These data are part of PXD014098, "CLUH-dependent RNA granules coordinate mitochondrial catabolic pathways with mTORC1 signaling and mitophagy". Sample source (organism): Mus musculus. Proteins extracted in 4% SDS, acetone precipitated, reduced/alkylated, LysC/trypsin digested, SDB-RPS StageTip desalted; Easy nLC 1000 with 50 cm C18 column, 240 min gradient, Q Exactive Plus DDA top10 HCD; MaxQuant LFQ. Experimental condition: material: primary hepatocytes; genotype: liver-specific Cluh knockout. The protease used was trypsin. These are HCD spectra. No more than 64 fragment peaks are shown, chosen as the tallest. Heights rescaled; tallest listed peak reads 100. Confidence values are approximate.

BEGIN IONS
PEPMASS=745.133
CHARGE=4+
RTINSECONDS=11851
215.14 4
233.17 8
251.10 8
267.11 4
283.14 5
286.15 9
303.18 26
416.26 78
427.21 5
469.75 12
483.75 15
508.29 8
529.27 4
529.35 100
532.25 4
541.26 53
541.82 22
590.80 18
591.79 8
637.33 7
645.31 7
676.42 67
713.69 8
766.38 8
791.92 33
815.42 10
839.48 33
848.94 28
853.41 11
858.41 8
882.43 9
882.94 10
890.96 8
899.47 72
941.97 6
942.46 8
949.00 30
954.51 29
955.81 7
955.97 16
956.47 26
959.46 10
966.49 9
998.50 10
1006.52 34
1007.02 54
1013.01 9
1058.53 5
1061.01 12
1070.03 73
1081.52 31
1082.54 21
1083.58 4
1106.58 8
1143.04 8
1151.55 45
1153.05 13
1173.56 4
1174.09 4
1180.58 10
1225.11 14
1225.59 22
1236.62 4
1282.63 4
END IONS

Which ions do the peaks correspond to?
303.18: y(2)+; 416.26: y(3)+; 529.35: y(4)+; 676.42: y(5)+; 839.48: y(6)+; 954.51: y(7)+; 791.92: y(12)++; 848.94: y(13)++; 899.47: y(14)++; 949.00: y(15)++; 1006.52: y(16)++; 1106.58: y(18)++; 508.29: b(4)+; 637.33: b(5)+; 766.38: b(6)+; 853.41: b(7)+; 427.21: b(7)++; 966.49: b(8)+; 483.75: b(8)++; 1081.52: b(9)+; 541.26: b(9)++; 1180.58: b(10)+; 590.80: b(10)++; 882.43: b(15)++; 955.97: b(16)++; 1070.03: b(18)++; 713.69: b(18)+++; 1151.55: b(19)++; 286.15: y(2)-NH3+; 890.96: y(14)-NH3++; 532.25: b(9)-H2O++; 1061.01: b(18)-H2O++; 1143.04: b(19)-NH3++; 267.11: internal EH; 882.94: b(15)++ isotope; 956.47: b(16)++ isotope; 1007.02: y(16)++ isotope

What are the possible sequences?
IKEHEESLDVTNPRDFIDYFLIQR
How sure: confident
Runners-up: none